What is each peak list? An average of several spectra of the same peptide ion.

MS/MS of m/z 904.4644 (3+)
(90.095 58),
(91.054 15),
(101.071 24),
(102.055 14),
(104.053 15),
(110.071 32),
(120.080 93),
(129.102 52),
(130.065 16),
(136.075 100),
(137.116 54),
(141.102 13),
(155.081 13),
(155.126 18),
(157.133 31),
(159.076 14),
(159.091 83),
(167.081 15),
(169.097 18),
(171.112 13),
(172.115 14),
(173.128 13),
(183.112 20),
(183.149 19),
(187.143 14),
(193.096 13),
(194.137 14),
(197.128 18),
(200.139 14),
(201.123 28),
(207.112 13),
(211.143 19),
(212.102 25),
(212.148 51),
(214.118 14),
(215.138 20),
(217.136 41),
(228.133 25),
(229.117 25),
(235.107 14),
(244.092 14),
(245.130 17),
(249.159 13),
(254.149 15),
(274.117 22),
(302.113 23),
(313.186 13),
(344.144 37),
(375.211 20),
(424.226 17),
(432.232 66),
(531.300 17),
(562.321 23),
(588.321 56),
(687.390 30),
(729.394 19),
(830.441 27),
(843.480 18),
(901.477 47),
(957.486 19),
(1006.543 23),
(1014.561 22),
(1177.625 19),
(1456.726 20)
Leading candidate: K[+8.0142]NESQLALDGGDNLAYIATSMVNLR[+10.0083] (confidence 0.60)
Assignments:
m/z 101.07: Q immonium
m/z 102.06: E immonium
m/z 104.05: M immonium
m/z 136.08: Y immonium
m/z 729.39: y(6)
m/z 830.44: y(7)
m/z 901.48: y(8)
m/z 1014.56: y(9)
m/z 1177.63: y(10)

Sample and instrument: The sample comes from Escherichia coli. How were the ions fragmented? By HCD.